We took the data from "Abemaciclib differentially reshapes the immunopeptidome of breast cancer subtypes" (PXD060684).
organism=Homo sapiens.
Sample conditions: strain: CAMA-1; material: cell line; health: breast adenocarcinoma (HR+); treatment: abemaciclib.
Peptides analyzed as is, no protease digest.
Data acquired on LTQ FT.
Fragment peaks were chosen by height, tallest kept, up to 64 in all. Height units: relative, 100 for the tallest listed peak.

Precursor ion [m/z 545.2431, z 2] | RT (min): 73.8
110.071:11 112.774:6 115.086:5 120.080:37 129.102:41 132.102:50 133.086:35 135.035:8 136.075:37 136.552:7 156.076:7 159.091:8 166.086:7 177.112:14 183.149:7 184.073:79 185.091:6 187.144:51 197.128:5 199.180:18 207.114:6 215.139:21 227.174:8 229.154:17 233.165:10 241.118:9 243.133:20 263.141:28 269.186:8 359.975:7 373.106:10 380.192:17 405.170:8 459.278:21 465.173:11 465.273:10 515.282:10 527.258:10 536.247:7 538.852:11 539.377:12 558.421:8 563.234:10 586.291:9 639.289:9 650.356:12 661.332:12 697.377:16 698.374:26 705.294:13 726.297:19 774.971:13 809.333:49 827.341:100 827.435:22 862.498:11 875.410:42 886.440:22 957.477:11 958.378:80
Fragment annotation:
132.102 y1
136.075 imm. Y
263.141 y2
405.170 b7-H2O^2
527.258 y4
536.247 precursor-H2O^2
563.234 b5
726.297 b6
809.333 b7-H2O
827.341 b7
958.378 b8
Best match: KMAECYTML (99%)
Modified residues: none | Chemical formula: C46H76N10O14S3 | Intensity explained: 34% | Cleavages seen: 4 of 8 | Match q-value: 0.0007 | From protein: Anaphase-promoting complex subunit 7 (ANAPC7, Q9UJX3) | Location: 107-115 | Precursor neutral mass: 1088.472 Da